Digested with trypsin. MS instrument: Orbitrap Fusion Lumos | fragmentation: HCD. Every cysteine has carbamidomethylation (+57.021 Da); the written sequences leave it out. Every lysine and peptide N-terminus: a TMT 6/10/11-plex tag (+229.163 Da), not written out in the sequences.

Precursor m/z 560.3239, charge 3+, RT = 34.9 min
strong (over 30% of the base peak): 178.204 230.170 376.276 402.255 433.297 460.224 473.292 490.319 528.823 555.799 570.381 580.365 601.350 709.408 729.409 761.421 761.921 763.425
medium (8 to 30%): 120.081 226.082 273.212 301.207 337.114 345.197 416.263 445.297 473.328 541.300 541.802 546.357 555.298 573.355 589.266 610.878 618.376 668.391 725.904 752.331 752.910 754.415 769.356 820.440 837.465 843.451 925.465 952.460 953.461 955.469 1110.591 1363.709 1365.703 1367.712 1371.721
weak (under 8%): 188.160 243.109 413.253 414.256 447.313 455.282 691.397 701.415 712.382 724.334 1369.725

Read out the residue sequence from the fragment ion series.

The 3+ precursor ion, m/z 560.3239, has neutral mass 1677.950 Da.

Reading from the C-terminal end, the y series starts at water plus a proton (19.018):
y1 376.276: +357.258 = K(+229.16)
y2 473.328: +97.052 = P
y3 570.381: +97.053 = P
From the last y ion up to MH+: 1108.58 = a gap (residues unknown)

The b ions, taken from the N-terminus, build up from a proton (1.007):
b1 345.197: +344.190 = D with the terminal +229.16
b2 460.224: +115.027 = D
b3 589.266: +129.042 = E
b4 752.331: +163.065 = Y

Given the precursor mass, the b ion at 752.331 and the y ion at 570.381 break bonds that are 357.25 apart: K(+229.16)

The spectrum matches DDEYKPPK, whose calculated mass is 1677.955 Da.

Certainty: very strong, 99%
Fragment assignments: 230.170 (cleaved tag) | 570.381 (y3+) | 376.276 (y1+) | 460.224 (b2+) | 473.328 (y2+) | 555.298 (b5++) | 589.266 (b3+) | 345.197 (b1+) | 752.331 (b4+) | 724.334 (a4+)
Probable second peptide in the scan: ATAQQNQEFGK (3+, m/z 560.64): 402.255 (b2+) | 433.297 (y2+) | 473.292 (b3+) | 580.365 (y3+) | 601.350 (b4+) | 709.408 (y4+) | 729.409 (b5+) | 837.465 (y5+) | 843.451 (b6+)